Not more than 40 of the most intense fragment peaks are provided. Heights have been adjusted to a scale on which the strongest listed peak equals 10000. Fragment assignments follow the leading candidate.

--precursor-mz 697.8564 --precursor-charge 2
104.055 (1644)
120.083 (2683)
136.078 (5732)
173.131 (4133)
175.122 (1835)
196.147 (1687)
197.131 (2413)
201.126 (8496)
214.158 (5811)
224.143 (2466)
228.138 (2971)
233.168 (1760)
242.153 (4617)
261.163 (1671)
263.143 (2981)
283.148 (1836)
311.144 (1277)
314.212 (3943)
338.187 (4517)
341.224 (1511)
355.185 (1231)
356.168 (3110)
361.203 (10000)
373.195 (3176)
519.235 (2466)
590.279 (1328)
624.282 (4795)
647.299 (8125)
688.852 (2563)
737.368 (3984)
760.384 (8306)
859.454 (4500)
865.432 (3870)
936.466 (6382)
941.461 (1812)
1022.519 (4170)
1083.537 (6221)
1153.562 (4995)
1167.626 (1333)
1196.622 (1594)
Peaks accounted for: 104.055 immonium M, 136.078 immonium Y, 175.122 y1, 214.158 a2, 224.143 b2-H2O, 228.138 int(LGG), 242.153 b2, 263.143 int(YV), 355.185 b3-H2O, 356.168 b3-NH3, 361.203 y2, 373.195 b3, 519.235 b4-NH3, 590.279 y5, 647.299 y6, 688.852 parent-H2O^2+, 760.384 y7, 859.454 y8, 1022.519 y9, 1153.562 y10
Best match: QLMYVLGGGDWR, probability 99%
Mods: none; Formula: C63H95N17O17S; Calculated mass: 1393.6813 Da; Precursor mass error: +12.2 ppm; Matched intensity: 55%; Bonds covered: 8 of 11; Precursor neutral mass: 1393.698 Da; Residues the ladder does not order: Q1-L2, G8-D10

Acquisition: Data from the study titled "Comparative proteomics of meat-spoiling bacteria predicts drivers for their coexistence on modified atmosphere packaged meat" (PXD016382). Sample conditions: material: bacterial cells; medium: meat simulation medium; time: exponential growth phase. The proteins were cleaved with trypsin. MS instrument: Q Exactive HF-X | fragmentation: HCD.